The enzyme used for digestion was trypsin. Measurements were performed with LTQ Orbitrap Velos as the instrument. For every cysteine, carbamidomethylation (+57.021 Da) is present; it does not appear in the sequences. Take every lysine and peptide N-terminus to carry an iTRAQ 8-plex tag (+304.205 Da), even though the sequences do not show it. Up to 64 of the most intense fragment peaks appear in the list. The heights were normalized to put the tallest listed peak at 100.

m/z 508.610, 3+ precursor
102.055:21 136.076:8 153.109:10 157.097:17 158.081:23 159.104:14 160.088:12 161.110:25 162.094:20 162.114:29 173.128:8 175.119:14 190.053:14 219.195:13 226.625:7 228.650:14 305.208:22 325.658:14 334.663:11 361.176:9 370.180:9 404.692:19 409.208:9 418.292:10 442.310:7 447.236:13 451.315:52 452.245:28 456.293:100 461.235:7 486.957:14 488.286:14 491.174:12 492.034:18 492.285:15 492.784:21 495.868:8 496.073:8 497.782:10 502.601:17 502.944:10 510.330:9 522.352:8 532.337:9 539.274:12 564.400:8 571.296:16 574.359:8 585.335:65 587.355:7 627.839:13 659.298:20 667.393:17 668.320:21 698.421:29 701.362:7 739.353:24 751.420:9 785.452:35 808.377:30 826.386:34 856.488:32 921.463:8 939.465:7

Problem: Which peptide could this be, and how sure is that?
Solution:
1. M[Oxidation]SEASIQ[Deamidated]PALR	0.99

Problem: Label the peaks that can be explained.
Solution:
175.119  y1
456.293  y4
228.650  y4^2+
585.335  y5
698.421  y6
785.452  y7
856.488  y8
452.245  b1
539.274  b2
668.320  b3
739.353  b4
826.386  b5
939.465  b6
808.377  b5-H2O
921.463  b6-H2O
502.601  p-H2O^3+
102.055  immonium E